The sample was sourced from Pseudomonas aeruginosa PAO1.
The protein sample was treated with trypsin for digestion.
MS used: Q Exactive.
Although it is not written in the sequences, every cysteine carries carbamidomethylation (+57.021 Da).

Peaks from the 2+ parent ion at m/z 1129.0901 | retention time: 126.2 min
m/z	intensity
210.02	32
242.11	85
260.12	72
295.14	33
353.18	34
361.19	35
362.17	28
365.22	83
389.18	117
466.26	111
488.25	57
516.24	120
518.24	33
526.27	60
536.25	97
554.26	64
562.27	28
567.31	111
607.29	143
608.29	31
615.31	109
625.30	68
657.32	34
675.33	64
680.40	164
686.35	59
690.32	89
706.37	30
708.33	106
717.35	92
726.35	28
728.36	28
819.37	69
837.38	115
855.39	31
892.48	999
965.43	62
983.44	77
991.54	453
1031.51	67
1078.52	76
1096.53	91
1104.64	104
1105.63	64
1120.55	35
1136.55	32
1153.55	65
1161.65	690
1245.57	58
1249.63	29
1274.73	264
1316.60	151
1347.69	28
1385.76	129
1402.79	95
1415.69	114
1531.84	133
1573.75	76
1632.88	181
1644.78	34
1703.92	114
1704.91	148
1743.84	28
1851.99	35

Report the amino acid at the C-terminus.
K (lysine).

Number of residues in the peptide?
It has 21 residues.

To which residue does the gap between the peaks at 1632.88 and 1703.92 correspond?
It works out to 71.04, which fits alanine (A) (residue mass 71.04).

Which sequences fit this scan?
TGTFFATEQLGIVPDLTTFAK
Estimated probability: 0.99

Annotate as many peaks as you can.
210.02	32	?
242.11	85	b3-H2O
260.12	72	b3
295.14	33	internal FF
353.18	34	?
361.19	35	?
362.17	28	?
365.22	83	y3
389.18	117	b4-H2O
466.26	111	y4
488.25	57	?
516.24	120	?
518.24	33	?
526.27	60	a5
536.25	97	b5-H2O
554.26	64	b5
562.27	28	?
567.31	111	y5
607.29	143	b6-H2O
608.29	31	?
615.31	109	?
625.30	68	b6
657.32	34	?
675.33	64	internal PDLTTF
680.40	164	y6
686.35	59	?
690.32	89	?
706.37	30	?
708.33	106	b7-H2O
717.35	92	?
726.35	28	b7
728.36	28	?
819.37	69	?
837.38	115	b8-H2O
855.39	31	b8
892.48	999	y8
965.43	62	b9-H2O
983.44	77	b9
991.54	453	y9
1031.51	67	?
1078.52	76	b10-H2O
1096.53	91	b10
1104.64	104	y10
1105.63	64	?
1120.55	35	?
1136.55	32	?
1153.55	65	b11
1161.65	690	y11
1245.57	58	?
1249.63	29	?
1274.73	264	y12
1316.60	151	?
1347.69	28	b13-H2O
1385.76	129	y13-NH3
1402.79	95	y13
1415.69	114	?
1531.84	133	y14
1573.75	76	?
1632.88	181	y15
1644.78	34	?
1703.92	114	y16
1704.91	148	y16 iso1
1743.84	28	?
1851.99	35	?

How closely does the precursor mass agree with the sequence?
m/z (calc) = 1129.0912; error = -1.0 ppm.

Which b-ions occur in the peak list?
b3, b5, b6, b7, b8, b9, b10 and b11.

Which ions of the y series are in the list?
y3, y4, y5, y6, y8, y9, y10, y11, y12, y13, y14, y15 and y16.

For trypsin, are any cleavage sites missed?
No.